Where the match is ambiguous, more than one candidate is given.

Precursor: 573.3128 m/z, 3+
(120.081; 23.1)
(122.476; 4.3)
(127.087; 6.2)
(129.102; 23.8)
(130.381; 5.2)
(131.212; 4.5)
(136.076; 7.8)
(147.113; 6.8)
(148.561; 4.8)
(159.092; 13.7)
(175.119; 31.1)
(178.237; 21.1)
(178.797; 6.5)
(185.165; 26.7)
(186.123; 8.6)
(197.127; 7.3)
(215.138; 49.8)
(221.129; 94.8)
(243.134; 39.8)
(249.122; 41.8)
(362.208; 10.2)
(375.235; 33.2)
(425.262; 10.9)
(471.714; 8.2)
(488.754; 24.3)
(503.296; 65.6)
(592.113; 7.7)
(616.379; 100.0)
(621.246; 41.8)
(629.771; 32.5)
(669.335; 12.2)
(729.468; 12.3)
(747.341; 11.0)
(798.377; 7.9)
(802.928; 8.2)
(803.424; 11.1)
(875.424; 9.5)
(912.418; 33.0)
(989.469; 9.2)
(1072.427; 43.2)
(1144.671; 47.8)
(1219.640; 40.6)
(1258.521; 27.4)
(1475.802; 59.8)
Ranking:
1. LEAGKFDNNLLQSIR - 0.99
Modified residues: none; Calculated monoisotopic mass: 1716.9159 Da; Mass error: +0.4 ppm; Matched intensity: 46%; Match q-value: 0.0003
Ion assignments:
120.081	imm. F
175.119	y1
186.123	int. GK
215.138	a2
243.134	b2
375.235	y3
503.296	y4
616.379	y5
729.468	y6
802.928	y14++
803.424	y14++ isotope
875.424	b8
989.469	b9
1219.640	y10
1475.802	y13

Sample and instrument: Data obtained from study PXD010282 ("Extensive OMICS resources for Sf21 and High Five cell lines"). Species listed for the study: Spodoptera frugiperda and Trichoplusia ni. Sample conditions: strain: High Five; material: cells; extract: tryptic peptides, high pH reversed-phase prefractionated; method: MaxQuant Andromeda peak list, HCD FTMS. Peptides were generated by digestion with trypsin. These are deconvoluted peaks, so an ion of higher charge, the precursor included, can appear at its 1+ m/z.